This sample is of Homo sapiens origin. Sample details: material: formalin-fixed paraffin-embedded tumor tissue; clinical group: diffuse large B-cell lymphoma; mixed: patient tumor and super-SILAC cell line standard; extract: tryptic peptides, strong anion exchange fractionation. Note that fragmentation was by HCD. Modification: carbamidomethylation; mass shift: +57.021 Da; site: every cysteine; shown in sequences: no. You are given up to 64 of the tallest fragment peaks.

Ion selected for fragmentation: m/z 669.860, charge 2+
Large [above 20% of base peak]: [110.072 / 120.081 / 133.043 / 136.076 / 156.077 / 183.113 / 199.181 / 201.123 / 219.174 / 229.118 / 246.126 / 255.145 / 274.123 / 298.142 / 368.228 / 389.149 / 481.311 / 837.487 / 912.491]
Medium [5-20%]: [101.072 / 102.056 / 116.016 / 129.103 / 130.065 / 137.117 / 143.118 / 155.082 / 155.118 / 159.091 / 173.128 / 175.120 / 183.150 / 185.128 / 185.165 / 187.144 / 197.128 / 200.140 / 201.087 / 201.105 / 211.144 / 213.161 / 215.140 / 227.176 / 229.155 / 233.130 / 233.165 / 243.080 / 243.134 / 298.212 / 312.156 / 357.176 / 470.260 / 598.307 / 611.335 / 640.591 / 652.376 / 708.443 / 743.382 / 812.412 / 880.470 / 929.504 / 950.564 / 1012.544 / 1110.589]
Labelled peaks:
156.077  y1 +H
255.145  y2 +V
368.228  y3 +L
481.311  y4 +L
708.443  y6 +NL
837.487  y7 +E
950.564  y8 +L
1110.589  y9 +C
229.118  b2 +DL
389.149  b3 +C
201.123  a2
357.176  internal LEN
470.260  internal LENL
102.056  immonium E
110.072  immonium H
133.043  immonium C(cam)
Likeliest peptide: DLCLENLLLVH
Certainty: confident, 99%
Not ruled out: none close
Mods: only the fixed ones | Calculated monoisotopic mass: 1337.7013 Da | Matched intensity: 45% | Bonds covered: 8 of 10 | Protein: Inactive tyrosine-protein kinase PRAG1 (PRAG1, Q86YV5)